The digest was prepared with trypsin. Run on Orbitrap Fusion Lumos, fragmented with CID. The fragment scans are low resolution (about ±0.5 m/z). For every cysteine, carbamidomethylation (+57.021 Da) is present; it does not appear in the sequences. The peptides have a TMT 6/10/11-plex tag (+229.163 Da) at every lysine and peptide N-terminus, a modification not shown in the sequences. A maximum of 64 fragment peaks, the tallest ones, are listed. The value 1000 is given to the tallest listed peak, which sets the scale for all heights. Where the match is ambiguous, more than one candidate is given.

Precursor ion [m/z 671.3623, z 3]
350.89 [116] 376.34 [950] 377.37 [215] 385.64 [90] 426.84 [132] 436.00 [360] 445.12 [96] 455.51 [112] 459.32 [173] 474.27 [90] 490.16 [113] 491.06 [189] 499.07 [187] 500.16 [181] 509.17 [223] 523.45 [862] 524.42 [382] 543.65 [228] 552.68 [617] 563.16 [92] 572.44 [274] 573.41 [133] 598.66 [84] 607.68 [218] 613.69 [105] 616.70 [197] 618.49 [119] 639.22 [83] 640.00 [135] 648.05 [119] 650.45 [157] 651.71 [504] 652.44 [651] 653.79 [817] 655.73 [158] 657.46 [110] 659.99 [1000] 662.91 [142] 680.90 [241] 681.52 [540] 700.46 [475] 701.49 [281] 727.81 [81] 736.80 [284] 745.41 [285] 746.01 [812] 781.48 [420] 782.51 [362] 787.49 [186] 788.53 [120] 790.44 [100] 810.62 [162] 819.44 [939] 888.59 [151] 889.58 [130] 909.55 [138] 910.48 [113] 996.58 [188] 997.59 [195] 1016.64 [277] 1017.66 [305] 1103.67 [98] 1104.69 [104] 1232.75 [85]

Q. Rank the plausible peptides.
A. SAALQSTQSQEEFK, probability 0.99

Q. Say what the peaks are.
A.
mz,ion
376.34,y1
377.37,y1 M+1
436.00,b7-H2O^2
445.12,b7^2
455.51,y5^2
459.32,b3
509.17,b8^2
523.45,y2
524.42,y2 M+1
552.68,b9^2
563.16,y7^2
572.44,b4
573.41,b4 M+1
613.69,y8^2
616.70,b10^2
652.44,y3
680.90,b11^2
700.46,b5
701.49,b5 M+1
745.41,b12^2
781.48,y4
787.49,b6
788.53,b6 M+1
888.59,b7
909.55,y5
996.58,y6
1016.64,b8
1103.67,b9

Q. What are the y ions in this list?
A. y1, y2, y3, y4, y5, y6, y7 and y8.

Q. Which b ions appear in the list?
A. b3, b4, b5, b6, b7, b8, b9, b10, b11 and b12.